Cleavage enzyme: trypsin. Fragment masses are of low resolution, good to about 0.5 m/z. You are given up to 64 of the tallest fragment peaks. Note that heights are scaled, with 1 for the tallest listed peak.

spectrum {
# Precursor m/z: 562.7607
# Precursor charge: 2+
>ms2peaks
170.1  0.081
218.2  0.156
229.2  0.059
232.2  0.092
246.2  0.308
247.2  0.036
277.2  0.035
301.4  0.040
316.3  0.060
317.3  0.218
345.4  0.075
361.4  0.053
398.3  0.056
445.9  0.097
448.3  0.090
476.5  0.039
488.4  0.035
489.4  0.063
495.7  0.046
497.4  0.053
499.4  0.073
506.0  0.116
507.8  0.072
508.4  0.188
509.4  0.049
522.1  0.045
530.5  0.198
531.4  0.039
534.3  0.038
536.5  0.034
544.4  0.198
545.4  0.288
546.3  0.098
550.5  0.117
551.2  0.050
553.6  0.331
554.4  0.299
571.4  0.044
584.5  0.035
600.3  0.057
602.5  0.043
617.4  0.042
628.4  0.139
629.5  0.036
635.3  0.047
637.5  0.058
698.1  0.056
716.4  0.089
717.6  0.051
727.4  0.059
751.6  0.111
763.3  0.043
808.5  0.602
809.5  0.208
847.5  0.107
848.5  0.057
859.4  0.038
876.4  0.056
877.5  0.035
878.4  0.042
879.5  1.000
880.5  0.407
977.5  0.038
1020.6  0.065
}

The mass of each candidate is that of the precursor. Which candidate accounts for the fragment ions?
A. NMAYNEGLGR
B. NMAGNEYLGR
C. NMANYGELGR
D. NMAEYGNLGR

B = NMAGNEYLGR.

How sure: near certain, 99%
Interpreted peaks: 232.2 = y2, 345.4 = y3, 508.4 = y4, 637.5 = y5, 751.6 = y6, 808.5 = y7, 879.5 = y8, 506.0 = y9++, 246.2 = b2, 317.3 = b3, 488.4 = b5, 617.4 = b6, 229.2 = b2-NH3, 600.3 = b6-NH3, 763.3 = b7-NH3, 876.4 = b8-NH3, 218.2 = a2, 553.6 = p-H2O++, 509.4 = y4 isotope, 809.5 = y7 isotope, 877.5 = b8-NH3 isotope, 880.5 = y8 isotope